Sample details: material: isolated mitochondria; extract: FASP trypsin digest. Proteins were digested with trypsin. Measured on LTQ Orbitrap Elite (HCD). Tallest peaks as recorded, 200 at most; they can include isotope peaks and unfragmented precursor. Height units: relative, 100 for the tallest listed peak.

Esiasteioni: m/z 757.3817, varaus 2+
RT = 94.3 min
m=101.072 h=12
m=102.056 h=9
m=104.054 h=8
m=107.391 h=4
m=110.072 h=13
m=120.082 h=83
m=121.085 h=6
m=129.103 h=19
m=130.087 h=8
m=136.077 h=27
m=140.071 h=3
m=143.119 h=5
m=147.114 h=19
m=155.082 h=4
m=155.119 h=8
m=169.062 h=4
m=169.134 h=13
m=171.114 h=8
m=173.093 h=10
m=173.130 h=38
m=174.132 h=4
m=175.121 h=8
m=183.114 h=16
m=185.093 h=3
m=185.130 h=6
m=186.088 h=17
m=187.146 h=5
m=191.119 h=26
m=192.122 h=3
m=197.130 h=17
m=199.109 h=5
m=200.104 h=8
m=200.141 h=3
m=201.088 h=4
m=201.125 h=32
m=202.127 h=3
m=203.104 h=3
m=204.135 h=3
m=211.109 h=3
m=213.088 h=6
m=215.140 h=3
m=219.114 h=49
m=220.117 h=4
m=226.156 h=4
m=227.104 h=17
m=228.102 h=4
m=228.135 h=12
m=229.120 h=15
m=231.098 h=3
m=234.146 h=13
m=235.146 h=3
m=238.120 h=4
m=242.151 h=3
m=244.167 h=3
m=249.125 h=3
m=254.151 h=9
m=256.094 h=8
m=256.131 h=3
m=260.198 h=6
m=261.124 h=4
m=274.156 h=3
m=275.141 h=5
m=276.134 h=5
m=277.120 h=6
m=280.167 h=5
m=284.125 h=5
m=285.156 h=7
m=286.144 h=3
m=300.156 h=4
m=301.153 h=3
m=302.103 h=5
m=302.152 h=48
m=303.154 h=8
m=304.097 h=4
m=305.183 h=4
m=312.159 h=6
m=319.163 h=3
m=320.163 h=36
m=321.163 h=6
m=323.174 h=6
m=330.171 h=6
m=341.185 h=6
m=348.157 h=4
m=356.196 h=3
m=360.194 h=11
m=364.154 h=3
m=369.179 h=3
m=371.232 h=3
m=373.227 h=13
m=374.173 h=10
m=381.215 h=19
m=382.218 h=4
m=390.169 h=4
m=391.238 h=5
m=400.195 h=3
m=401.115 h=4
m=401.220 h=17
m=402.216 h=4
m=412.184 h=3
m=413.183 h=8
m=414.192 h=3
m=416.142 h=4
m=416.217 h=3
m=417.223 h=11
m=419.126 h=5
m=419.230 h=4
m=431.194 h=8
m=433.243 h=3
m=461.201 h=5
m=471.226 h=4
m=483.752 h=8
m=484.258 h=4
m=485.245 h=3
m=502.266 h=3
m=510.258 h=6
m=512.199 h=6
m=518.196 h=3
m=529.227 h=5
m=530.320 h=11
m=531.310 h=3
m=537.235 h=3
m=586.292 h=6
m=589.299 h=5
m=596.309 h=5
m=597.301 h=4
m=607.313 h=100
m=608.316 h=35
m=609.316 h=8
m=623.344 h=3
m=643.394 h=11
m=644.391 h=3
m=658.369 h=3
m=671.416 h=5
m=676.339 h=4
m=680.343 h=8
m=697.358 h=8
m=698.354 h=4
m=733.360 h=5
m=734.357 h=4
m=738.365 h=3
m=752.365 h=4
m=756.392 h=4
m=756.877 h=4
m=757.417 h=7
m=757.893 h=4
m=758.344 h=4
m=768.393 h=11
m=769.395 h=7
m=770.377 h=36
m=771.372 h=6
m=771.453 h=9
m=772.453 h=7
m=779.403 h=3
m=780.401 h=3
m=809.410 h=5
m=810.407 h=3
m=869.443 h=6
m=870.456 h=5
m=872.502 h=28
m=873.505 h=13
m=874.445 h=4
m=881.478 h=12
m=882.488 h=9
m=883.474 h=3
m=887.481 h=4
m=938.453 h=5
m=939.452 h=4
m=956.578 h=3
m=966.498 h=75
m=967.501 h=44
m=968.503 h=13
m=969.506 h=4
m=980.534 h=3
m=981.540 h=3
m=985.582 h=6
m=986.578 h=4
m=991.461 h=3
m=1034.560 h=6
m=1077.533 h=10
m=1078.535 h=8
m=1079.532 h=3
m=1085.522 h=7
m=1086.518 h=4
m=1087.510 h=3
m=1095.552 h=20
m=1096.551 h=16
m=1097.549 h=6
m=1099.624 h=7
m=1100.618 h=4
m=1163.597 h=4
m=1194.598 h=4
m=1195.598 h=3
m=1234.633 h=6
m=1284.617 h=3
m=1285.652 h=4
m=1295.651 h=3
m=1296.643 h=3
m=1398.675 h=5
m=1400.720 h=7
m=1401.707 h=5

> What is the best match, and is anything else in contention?
#1 FATVEPVYPEFSK | 90%

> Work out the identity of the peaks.
102.056 E immonium; 120.082 F immonium; 121.085 F immonium 13C; 129.103 y1-H2O; 130.087 y1-NH3; 136.077 Y immonium; 147.114 y1; 155.082 internal AT-H2O; 169.134 internal PV-CO; 173.093 internal AT; 173.130 internal TV-CO; 174.132 internal TV-CO 13C; 183.114 internal TV-H2O; 191.119 a2; 192.122 a2 13C; 197.130 internal PV; 199.109 internal EP-CO; 201.125 internal TV; 202.127 internal TV 13C; 211.109 internal VE-H2O; 219.114 b2; 220.117 b2 13C; 227.104 internal EP; 229.120 internal VE; 234.146 y2; 249.125 internal EF-CO; 261.124 internal YP; 277.120 internal EF; 302.152 b3-H2O; 303.154 b3-H2O 13C; 320.163 b3; 321.163 b3 13C; 360.194 internal PVY; 364.154 internal EFS; 374.173 internal PEF; 381.215 y3; 382.218 y3 13C; 390.169 internal YPE; 391.238 a4; 401.220 b4-H2O; 419.230 b4; 483.752 y8++; 484.258 y8++ 13C; 510.258 y4; 537.235 internal YPEF; 586.292 internal PVYPE; 589.299 y5-H2O; 607.313 y5; 608.316 y5 13C; 609.316 y5 13C2; 733.360 internal PVYPEF; 734.357 internal PVYPEF 13C; 752.365 y6-H2O; 770.377 y6; 869.443 y7; 966.498 y8; 967.501 y8 13C; 968.503 y8 13C2; 969.506 y8 13C3; 1077.533 y9-H2O; 1078.535 y9-H2O 13C; 1079.532 y9-H2O 13C2; 1095.552 y9; 1096.551 y9 13C; 1097.549 y9 13C2; 1295.651 y11; 1296.643 y11 13C

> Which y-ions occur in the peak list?
y1, y2, y3, y4, y5, y6, y7, y8, y9 and y11.